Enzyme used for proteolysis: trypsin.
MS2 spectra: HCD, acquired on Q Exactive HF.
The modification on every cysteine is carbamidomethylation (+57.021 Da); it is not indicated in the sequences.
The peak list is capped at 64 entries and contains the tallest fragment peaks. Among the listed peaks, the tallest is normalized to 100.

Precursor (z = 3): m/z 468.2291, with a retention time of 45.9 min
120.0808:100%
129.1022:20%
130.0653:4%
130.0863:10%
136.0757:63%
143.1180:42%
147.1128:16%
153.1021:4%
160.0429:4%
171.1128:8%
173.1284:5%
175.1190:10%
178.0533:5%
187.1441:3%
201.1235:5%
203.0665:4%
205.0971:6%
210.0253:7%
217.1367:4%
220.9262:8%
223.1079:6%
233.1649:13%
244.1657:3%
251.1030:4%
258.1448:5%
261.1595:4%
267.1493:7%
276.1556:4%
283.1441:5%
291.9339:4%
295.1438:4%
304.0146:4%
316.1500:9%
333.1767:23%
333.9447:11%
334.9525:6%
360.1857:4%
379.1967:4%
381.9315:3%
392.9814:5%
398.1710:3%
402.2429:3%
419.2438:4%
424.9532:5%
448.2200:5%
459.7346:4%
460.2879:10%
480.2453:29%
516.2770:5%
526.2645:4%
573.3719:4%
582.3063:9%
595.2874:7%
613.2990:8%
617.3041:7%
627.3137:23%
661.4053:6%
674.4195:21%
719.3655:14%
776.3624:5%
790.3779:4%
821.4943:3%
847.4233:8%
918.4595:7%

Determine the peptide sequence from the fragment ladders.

A neutral mass of 1401.665 Da follows from the precursor at m/z 468.2291 with charge 3+.

Reading from the C-terminal end, the y series starts at water plus a proton (19.018):
y1 147.1128: +128.0950 = K
y2 276.1556: +129.0428 = E
y3 333.1767: +57.0211 = G
y4 480.2453: +147.0686 = F
y5 627.3137: +147.0684 = F
y6 790.3779: +163.0642 = Y
Intact peptide (MH+) less the final y ion: 612.29 = a gap, left open

b-ion series, N-terminus onward, starting at 1.007 (a proton):
b ion 379.1967: +378.1894 = a gap, left open
b ion 526.2645: +147.0678 = F
b ion 613.2990: +87.0345 = S
b ion 776.3624: +163.0634 = Y

Result: {378.1894}FSYFFGEK, incomplete where a mass is shown.

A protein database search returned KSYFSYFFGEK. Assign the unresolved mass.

KSY weighs 378.190, for the gap of 378.1894.
Calculated mass 1401.661 Da; observed 1401.665 Da.

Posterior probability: 99%
Assigned peaks: 120.08 Imm-F | 129.10 y1-H2O | 130.09 y1-NH3 | 136.08 Imm-Y | 147.11 y1 | 205.10 internal FG | 223.11 internal SY-CO | 251.10 internal SY | 258.14 y2-H2O | 267.15 internal FF-CO | 276.16 y2 | 295.14 internal FF | 316.15 y3-NH3 | 333.18 y3 | 379.20 b3 | 398.17 internal SYF | 480.25 y4 | 526.26 b4 | 595.29 b5-H2O | 613.30 b5 | 627.31 y5 | 776.36 b6 | 790.38 y6
Probable co-eluting peptide: GISDLAQHYLMR/3 at m/z 468.58, with 171.11 b2 | 175.12 y1 | 419.24 y3 | 582.31 y4 | 719.37 y5 | 847.42 y6 | 918.46 y7